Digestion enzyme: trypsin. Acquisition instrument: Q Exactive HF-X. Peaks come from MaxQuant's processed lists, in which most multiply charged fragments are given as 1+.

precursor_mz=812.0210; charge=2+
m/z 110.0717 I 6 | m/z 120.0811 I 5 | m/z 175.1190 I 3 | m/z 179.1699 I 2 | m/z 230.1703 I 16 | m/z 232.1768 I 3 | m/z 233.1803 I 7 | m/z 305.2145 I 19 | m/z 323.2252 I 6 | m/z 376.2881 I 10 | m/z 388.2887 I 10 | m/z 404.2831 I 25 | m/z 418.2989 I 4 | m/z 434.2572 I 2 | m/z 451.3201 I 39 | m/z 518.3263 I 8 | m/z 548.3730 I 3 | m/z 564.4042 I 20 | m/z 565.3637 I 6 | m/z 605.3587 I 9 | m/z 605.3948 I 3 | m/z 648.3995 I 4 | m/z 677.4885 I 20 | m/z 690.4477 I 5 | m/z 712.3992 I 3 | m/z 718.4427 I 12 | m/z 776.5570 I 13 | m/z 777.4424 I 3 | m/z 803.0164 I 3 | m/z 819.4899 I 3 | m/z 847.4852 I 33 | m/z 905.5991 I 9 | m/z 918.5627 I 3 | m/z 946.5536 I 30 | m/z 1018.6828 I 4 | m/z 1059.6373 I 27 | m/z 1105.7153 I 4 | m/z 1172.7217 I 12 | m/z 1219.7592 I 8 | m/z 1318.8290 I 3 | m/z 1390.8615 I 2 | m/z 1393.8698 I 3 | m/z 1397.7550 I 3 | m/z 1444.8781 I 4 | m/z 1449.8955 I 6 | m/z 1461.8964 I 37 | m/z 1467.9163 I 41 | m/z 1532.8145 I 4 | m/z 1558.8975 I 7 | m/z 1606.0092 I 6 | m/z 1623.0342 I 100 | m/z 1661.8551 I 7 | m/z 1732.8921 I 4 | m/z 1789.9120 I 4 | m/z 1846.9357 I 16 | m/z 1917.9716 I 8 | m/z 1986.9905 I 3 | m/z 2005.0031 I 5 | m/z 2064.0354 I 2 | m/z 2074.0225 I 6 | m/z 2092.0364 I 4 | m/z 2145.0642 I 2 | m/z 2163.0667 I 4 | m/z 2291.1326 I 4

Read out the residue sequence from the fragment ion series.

Precursor m/z = 812.0210, charge = 2+, neutral mass = 1622.027 Da.

The y ions, taken from the C-terminus, build up from water plus a proton (19.018):
y1 451.3201: +432.3023 = K(+304.21)
y2 564.4042: +113.0841 = L/I
y3 677.4885: +113.0843 = L/I
y4 776.5570: +99.0685 = V
y5 905.5991: +129.0421 = E
y6 1018.6828: +113.0837 = L/I
y7 1105.7153: +87.0325 = S
y8 1219.7592: +114.0439 = N
Subtract the last y ion from the whole peptide (MH+): 403.28 = V with the terminal +304.21

The b series is read from the N-terminus and starts from a proton (1.007):
b1 404.2831: +403.2758 = V with the terminal +304.21
b2 518.3263: +114.0432 = N
b3 605.3587: +87.0324 = S
b4 718.4427: +113.0840 = L/I
b5 847.4852: +129.0425 = E
b6 946.5536: +99.0684 = V
b7 1059.6373: +113.0837 = L/I
b8 1172.7217: +113.0844 = L/I
Difference between MH+ less water and the last b ion: 432.30 = K(+304.21)

Matched peptide: [TMTpro]-VNSLEVLLK[TMTpro]. Calculated mass: 1622.026 Da. Telling L from I takes more than these masses.

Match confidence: 99%
Peak labels:
mz,ion
305.2145,tag ion
376.2881,a1
404.2831,b1
451.3201,y1
518.3263,b2
564.4042,y2
605.3587,b3
677.4885,y3
690.4477,a4
718.4427,b4
776.5570,y4
803.0164,p-H2O++
819.4899,a5
847.4852,b5
905.5991,y5
918.5627,a6
946.5536,b6
1018.6828,y6
1059.6373,b7
1105.7153,y7
1172.7217,b8
1219.7592,y8
1623.0342,p